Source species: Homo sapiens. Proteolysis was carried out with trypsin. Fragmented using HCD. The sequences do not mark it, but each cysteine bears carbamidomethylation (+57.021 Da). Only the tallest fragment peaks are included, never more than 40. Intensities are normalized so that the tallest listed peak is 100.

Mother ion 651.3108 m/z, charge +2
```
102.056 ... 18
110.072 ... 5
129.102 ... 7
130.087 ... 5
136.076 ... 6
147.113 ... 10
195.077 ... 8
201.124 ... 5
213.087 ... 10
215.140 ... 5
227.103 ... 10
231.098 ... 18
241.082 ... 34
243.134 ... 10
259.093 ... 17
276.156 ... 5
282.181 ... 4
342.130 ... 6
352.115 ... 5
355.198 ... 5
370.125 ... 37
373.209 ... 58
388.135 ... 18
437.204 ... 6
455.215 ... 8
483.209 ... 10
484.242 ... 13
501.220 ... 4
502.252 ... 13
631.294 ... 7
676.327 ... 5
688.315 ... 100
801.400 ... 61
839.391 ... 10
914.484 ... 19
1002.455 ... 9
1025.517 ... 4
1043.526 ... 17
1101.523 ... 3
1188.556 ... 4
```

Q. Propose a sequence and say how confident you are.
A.
1. EEQ(deam)LLGEEPEK: 99%

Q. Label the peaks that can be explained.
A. a1 102.056, y1-H2O 129.102, y1-NH3 130.087, y1 147.113, Q(deam)L-CO internal 215.140, EP internal 227.103, a2 231.098, b2-H2O 241.082, Q(deam)L internal 243.134, b2 259.093, y2 276.156, y3-H2O 355.198, b3-H2O 370.125, y3 373.209, b3 388.135, b4-H2O 483.209, y4-H2O 484.242, b4 501.220, y4 502.252, y5 631.294, y6 688.315, y7 801.400, y8 914.484, y9-H2O 1025.517, y9 1043.526
Probable second peptide in the scan: ISVYYNEATGGK (2+, m/z 651.33): b2 201.124, y7 676.327, y8 839.391, y9 1002.455, y10 1101.523, y11 1188.556